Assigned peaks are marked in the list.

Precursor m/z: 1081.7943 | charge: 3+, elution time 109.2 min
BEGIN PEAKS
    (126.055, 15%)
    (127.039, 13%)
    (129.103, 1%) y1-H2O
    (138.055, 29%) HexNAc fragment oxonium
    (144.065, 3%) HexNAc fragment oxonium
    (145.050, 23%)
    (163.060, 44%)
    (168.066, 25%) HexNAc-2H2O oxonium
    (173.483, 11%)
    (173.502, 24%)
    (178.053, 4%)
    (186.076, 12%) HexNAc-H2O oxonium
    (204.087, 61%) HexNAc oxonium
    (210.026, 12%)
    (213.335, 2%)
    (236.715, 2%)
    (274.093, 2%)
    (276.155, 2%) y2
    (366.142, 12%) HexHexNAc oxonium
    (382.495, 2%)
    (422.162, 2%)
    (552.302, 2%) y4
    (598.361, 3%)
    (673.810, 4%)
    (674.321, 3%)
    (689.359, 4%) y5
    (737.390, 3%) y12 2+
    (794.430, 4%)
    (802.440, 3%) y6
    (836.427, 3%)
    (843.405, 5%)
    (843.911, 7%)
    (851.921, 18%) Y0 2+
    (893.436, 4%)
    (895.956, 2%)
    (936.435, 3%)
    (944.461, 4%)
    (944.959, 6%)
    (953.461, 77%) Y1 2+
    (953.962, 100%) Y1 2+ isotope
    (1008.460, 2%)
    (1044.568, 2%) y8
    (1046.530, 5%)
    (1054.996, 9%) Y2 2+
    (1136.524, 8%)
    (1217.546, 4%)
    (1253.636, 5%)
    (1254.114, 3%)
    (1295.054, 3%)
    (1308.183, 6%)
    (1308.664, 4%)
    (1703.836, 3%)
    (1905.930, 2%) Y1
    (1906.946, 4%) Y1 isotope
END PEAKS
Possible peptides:
1. DN[+1540.5285]ATQEEILHYLEK (prob. 90%)
PTMs: an N-glycan of composition HexNAc2Hex7 on N2 | Molecular formula: C132H211N21O72 | Calculated monoisotopic mass: 3242.3495 Da | Intensity explained: 60% | Backbone bonds with an ion: 6 of 13 | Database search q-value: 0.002 | Protein match: Prosaposin (Psap, Q61207) | Protein's organism: Mus musculus

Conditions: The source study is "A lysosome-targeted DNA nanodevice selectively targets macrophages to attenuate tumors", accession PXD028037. Sample origin: Mus musculus. Digestion: trypsin. Instrument: Orbitrap Fusion Lumos; fragmentation: HCD.